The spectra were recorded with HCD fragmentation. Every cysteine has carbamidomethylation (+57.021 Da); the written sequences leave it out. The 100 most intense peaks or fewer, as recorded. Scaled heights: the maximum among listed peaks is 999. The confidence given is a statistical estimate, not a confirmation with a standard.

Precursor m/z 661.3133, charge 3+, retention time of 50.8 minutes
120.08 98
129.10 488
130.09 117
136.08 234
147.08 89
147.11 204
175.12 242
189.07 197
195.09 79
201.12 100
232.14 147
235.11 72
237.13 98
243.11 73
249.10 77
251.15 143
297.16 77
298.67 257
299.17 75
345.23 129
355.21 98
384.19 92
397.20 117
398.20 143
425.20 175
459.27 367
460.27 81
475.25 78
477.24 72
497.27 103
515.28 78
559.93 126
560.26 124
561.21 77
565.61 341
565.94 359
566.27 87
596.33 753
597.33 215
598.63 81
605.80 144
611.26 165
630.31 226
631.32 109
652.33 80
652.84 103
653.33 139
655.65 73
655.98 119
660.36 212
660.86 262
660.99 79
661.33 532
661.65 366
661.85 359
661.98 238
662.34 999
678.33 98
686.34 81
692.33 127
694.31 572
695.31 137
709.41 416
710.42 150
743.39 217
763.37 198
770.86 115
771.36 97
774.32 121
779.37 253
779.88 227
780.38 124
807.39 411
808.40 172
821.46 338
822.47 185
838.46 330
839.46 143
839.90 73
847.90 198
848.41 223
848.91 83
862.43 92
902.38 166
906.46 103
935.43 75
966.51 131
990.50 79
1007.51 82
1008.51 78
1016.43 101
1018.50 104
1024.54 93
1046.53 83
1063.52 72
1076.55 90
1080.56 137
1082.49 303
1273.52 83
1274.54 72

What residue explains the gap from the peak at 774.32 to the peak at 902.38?
The gap amounts to 128.06; the matching residue is glutamine (Q) at residue mass 128.06.

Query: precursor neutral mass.
Applying (m/z − 1.00728) × 3 yields 1980.918 Da.

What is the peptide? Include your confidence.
{"GMVHGEYQNQEIHNLGR": 0.99}

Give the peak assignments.
mz,ion
136.08,imm Y
175.12,y1
189.07,b2
232.14,y2
298.67,y5^2
299.17,y5^2 13C
345.23,y3
355.21,y6^2
397.20,a4
425.20,b4
459.27,y4
460.27,y4 13C
475.25,y8-NH3^2
565.61,y14^3
565.94,y14^3 13C
566.27,y14^3 13C2
596.33,y5
597.33,y5 13C
598.63,y15^3
611.26,b6
655.65,parent-NH3^3
655.98,parent-NH3^3 13C
686.34,y11^2
709.41,y6
710.42,y6 13C
770.86,y13-NH3^2
771.36,y13-NH3^2 13C
774.32,b7
779.37,y13^2
779.88,y13^2 13C
780.38,y13^2 13C2
838.46,y7
839.46,y7 13C
847.90,y14^2
848.41,y14^2 13C
848.91,y14^2 13C2
902.38,b8
966.51,y8
1016.43,b9
1063.52,y9-NH3
1080.56,y9
1273.52,b11